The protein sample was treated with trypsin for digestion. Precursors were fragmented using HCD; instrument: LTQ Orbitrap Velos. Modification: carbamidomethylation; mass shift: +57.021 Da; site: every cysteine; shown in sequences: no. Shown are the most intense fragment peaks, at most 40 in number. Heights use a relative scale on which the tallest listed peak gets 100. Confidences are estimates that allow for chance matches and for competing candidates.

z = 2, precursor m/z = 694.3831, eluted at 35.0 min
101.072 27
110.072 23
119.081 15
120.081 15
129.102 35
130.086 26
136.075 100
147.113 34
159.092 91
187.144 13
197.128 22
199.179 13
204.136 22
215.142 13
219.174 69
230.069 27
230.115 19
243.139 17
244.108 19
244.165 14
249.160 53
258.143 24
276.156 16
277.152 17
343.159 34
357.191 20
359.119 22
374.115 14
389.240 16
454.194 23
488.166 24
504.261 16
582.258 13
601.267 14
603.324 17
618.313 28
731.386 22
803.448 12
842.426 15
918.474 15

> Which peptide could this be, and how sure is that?
IGWLDSLGTQIGK - 99%

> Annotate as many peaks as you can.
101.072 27 ?
110.072 23 ?
119.081 15 ?
120.081 15 ?
129.102 35 y1-18
130.086 26 y1-17
136.075 100 ?
147.113 34 y1
159.092 91 imm W
187.144 13 ?
197.128 22 ?
199.179 13 ?
204.136 22 y2
215.142 13 ?
219.174 69 ?
230.069 27 ?
230.115 19 ?
243.139 17 ?
244.108 19 ?
244.165 14 ?
249.160 53 ?
258.143 24 int SLG
276.156 16 ?
277.152 17 ?
343.159 34 ?
357.191 20 b3
359.119 22 ?
374.115 14 ?
389.240 16 ?
454.194 23 ?
488.166 24 ?
504.261 16 ?
582.258 13 ?
601.267 14 ?
603.324 17 ?
618.313 28 ?
731.386 22 ?
803.448 12 y8
842.426 15 b8
918.474 15 y9

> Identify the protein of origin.
Voltage-gated inwardly rectifying potassium channel KCNH7 (Kcnh7, Q9ER47), residues 585 to 597.